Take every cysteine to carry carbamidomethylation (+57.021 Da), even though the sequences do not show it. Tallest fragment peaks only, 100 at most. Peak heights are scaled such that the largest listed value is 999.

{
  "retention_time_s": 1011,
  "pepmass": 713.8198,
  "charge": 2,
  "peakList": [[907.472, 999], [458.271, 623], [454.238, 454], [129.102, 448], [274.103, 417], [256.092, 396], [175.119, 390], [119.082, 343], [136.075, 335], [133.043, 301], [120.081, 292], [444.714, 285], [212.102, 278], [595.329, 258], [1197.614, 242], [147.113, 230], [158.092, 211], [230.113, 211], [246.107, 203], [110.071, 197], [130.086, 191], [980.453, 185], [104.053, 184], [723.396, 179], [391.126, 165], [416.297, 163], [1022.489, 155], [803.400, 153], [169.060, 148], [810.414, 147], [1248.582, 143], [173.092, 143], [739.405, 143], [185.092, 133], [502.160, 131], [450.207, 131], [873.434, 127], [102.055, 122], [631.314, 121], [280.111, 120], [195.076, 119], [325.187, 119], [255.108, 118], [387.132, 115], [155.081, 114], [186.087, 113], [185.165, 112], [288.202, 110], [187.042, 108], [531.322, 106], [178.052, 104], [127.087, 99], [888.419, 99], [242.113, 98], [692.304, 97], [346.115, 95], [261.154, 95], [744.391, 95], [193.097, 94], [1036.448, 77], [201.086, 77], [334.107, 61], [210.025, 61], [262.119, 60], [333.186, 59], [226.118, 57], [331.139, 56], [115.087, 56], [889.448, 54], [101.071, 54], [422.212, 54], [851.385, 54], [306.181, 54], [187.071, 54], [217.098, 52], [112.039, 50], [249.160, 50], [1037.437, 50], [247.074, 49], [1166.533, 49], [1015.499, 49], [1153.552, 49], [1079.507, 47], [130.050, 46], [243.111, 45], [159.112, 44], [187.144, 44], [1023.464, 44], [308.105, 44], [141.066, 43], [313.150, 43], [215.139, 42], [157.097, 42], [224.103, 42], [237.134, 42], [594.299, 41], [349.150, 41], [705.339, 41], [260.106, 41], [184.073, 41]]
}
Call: [Acetyl]-SGSMDPSGAHPSVR [0.99]
Modified residues: acetylation on the N-terminus
Chemical formula: C57H91N19O22S
Calculated mass: 1425.6307 Da
Matched intensity: 43%
Protein match: KH domain-containing, RNA-binding, signal transduction-associated protein 1 (KHDRBS1, Q07666)
Taxon: Homo sapiens
Observed mass: 1425.625 Da
Residues the ladder does not order: G8-A9, P11-V13
Peak annotations: 175.119: y1 | 458.271: y4 | 595.329: y5 | 723.396: y7 | 810.414: y8 | 907.472: y9 | 454.238: y9²⁺ | 1022.489: y10 | 1153.552: y11 | 130.050: b1 | 187.071: b2 | 274.103: b3 | 158.092: y1-NH3 | 889.448: y9-H2O | 169.060: b2-H2O | 256.092: b3-H2O | 387.132: b4-H2O | 502.160: b5-H2O | 102.055: a1 | 246.107: a3 | 224.103: int PSG-H2O | 242.113: int PSG | 313.150: int PSGA | 334.107: int SMD | 391.126: int GSMD | 450.207: int PSGAH | 104.053: imm M | 110.071: imm H

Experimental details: The sample material stems from Homo sapiens. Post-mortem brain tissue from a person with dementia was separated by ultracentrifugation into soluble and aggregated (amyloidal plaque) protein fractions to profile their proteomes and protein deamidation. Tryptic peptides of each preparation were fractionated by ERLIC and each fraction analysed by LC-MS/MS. Proteins were proteolysed with trypsin. Fragmentation used: HCD.